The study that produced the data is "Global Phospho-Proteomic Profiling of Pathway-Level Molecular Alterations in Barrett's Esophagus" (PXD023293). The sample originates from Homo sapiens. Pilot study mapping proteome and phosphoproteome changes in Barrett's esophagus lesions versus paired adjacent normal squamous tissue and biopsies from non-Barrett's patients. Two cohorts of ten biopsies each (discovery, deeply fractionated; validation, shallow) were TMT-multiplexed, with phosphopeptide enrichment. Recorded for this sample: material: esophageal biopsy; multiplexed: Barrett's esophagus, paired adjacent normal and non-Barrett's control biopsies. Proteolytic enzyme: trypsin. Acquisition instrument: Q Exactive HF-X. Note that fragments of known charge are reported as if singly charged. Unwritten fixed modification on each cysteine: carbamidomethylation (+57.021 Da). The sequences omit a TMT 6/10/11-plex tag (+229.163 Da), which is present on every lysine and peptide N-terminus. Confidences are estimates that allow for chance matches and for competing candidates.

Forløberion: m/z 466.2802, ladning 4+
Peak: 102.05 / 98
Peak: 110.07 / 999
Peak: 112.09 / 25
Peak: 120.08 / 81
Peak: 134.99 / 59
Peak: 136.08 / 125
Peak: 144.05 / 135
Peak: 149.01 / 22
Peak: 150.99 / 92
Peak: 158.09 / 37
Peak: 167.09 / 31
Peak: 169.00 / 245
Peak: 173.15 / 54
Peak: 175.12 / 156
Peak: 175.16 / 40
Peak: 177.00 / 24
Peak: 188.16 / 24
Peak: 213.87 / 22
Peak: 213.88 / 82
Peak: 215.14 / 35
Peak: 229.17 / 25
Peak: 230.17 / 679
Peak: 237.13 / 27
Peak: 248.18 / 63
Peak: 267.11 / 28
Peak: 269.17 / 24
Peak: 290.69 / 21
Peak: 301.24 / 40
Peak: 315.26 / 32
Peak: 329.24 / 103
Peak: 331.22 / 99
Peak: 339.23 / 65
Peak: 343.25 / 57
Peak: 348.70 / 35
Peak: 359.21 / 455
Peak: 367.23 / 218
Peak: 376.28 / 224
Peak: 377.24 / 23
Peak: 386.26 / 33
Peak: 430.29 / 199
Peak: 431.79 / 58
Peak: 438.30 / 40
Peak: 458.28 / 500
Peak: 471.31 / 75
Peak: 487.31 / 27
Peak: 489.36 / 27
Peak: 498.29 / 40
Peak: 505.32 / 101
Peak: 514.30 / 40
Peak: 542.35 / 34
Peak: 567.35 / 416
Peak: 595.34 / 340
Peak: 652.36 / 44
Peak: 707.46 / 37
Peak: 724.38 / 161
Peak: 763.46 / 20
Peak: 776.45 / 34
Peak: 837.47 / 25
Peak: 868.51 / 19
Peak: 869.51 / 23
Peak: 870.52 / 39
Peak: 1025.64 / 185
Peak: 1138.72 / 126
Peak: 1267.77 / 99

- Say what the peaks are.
  y1 +K (376.28) | y2 +E (505.32) | y3++ +K (431.79) | y4 +Y (1025.64) | y5 +L (1138.72) | y6 +E (1267.77) | b1 +E (359.21) | b2 +V (458.28) | b3 +H (595.34) | b4 +E (724.38) | b5 +L (837.47) | y2-H2O (487.31) | a1 (331.22) | a2 (430.29) | a3 (567.35) | int VH (237.13) | int HE (267.11) | int ELYK (763.46) | Imm-E (102.05) | Imm-H (110.07) | Imm-Y (136.08) | whole tag (230.17)

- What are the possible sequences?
  EVHELYKEK
P(correct): 0.99

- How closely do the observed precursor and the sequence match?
  The error is 0.0 ppm relative to the theoretical m/z of 466.2802.

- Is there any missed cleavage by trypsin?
  1, C-terminal to K7.